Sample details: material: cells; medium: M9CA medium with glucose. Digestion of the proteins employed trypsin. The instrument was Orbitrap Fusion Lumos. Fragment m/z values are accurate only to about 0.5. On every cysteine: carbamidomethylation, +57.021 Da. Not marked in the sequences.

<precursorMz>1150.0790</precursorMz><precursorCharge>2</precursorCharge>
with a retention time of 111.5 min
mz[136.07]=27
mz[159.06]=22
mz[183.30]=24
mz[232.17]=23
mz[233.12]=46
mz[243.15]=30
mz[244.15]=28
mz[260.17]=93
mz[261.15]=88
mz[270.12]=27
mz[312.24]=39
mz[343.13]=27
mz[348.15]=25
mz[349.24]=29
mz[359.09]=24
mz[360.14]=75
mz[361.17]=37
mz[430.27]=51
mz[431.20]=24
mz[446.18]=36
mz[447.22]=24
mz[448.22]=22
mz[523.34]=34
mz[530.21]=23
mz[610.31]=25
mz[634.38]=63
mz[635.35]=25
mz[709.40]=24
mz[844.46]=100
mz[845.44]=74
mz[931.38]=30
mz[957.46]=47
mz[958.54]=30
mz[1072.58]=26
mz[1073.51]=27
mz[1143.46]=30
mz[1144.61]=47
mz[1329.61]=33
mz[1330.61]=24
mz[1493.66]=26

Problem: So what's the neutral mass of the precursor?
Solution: (m/z − 1.00728) × 2 = 2298.143 Da.

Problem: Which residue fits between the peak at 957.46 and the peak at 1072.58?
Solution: With a residue mass of 115.03, aspartate (D) matches the gap of 115.12.

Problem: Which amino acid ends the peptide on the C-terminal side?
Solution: K, that is, lysine.

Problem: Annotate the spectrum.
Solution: y(3) +WIK (446.18) | y(5) +TS (634.38) | y(7) +PI (844.46) | y(8) +L (957.46) | y(9) +D (1072.58) | y(10) +A (1143.46) | y(11) +W (1329.61) | b(3)-H2O (343.13) | b(4)-H2O (430.27) | a(2) (232.17) | y(2) or b(2) (260.17) | immonium Y (136.07) | immonium W (159.06) | y(5) 13C (635.35) | y(8) 13C (958.54) | y(11) 13C (1330.61)

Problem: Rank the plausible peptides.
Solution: VCTSPYVYWADLPITSWIK (prob. 0.99)

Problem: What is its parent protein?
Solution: T4-like DNA polymerase (SPN3US_0044, G5DED7), residues 114 to 132.

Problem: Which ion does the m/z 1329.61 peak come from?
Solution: The ion at m/z 1329.61 is y(11), corresponding to the last 11 residues (WADLPITSWIK), charge 1+.

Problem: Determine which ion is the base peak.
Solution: For m/z 844.46, the assignment is y(7): the last 7 residues (PITSWIK), charge 1+.

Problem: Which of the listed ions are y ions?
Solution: y3, y5, y7, y8, y9, y10 and y11.